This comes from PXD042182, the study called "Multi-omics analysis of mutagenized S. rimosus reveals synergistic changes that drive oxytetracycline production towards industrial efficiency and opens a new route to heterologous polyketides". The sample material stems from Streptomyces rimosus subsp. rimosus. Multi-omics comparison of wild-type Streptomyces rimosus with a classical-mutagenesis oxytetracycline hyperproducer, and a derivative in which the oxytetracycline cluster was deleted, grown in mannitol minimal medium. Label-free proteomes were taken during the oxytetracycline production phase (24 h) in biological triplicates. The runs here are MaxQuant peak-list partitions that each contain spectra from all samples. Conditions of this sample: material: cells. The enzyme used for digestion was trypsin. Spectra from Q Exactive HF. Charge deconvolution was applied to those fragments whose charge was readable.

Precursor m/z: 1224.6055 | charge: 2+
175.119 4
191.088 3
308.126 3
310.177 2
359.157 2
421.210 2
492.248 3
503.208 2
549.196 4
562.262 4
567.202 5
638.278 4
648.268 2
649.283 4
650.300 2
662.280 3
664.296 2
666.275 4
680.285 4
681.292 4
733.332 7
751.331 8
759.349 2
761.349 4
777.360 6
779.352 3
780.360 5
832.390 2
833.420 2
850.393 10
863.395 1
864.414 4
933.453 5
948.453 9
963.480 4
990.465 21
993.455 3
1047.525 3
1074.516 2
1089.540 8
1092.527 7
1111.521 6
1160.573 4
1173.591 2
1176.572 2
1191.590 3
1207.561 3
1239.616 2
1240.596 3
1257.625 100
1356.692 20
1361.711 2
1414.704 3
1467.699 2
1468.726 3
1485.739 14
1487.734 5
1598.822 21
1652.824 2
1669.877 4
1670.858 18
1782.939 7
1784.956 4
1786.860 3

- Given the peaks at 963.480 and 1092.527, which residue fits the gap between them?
  It works out to 129.047, which fits glutamate (E) (residue mass 129.043).

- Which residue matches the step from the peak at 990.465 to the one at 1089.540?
  Gap 99.075: valine (V), residue mass 99.068.

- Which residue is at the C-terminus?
  It is lysine (K).

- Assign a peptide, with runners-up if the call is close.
  VSGDSGYLALEVPAVGGVQSHDYK [0.99]

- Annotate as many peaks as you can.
  310.177 y2; 562.262 y4; 777.360 y6; 933.453 y8; 990.465 y9; 1089.540 y10; 1160.573 y11; 1257.625 y12; 1356.692 y13; 1485.739 y14; 1598.822 y15; 1782.939 y17; 359.157 b4; 503.208 b6; 666.275 b7; 779.352 b8; 850.393 b9; 963.480 b10; 1092.527 b11; 1191.590 b12; 759.349 y6-H2O; 1239.616 y12-H2O; 1240.596 y12-NH3; 1468.726 y14-NH3; 1652.824 y16-NH3; 648.268 b7-H2O; 761.349 b8-H2O; 832.390 b9-H2O; 1074.516 b11-H2O; 1173.591 b12-H2O; 638.278 a7; 308.126 int. SGY; 421.210 int. SGYL

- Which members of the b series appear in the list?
  b4, b6, b7, b8, b9, b10, b11 and b12.

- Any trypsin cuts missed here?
  None present.

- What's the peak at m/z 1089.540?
  Ion y10 is the peak at m/z 1089.540: the last 10 residues (VGGVQSHDYK), charge 1+.

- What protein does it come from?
  Secreted protein (SRIMR7_40320, A0ABY3ZE78), residues 108 to 131.